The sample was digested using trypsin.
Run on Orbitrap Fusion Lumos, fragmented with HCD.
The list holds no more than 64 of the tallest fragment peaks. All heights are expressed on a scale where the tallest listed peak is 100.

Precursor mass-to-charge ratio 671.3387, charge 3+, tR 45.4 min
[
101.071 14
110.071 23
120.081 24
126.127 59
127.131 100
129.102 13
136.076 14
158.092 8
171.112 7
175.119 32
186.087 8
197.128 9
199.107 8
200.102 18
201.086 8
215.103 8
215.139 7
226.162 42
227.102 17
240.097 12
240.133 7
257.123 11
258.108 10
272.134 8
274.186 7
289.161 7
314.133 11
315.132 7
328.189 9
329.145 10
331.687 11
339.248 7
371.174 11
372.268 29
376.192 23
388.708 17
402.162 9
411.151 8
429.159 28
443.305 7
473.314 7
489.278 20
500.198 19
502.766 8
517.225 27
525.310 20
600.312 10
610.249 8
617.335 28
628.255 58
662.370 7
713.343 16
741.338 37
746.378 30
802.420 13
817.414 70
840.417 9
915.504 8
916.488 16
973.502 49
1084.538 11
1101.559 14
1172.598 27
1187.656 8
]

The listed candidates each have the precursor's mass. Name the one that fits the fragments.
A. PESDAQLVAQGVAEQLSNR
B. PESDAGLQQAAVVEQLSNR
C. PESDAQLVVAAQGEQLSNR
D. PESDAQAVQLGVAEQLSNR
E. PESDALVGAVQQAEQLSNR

A

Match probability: 0.99
Fragment matches: 101.071 [immonium Q], 158.092 [y1-NH3], 171.112 [int. VA], 175.119 [y1], 186.087 [int. QG], 199.107 [a2], 200.102 [int. AQ], 201.086 [int. AE], 227.102 [b2], 240.097 [int. EQ-H2O], 257.123 [int. AQG], 258.108 [int. EQ], 272.134 [y2-NH3], 289.161 [y2], 314.133 [b3], 329.145 [int. AEQ], 376.192 [y3], 402.162 [int. SDAQ], 411.151 [b4-H2O], 429.159 [b4], 489.278 [y4], 500.198 [b5], 600.312 [y5-NH3], 610.249 [b6-H2O], 617.335 [y5], 628.255 [b6], 713.343 [a7], 741.338 [b7], 746.378 [y6], 817.414 [y7], 916.488 [y8], 973.502 [y9], 1084.538 [y10-NH3], 1101.559 [y10], 1172.598 [y11]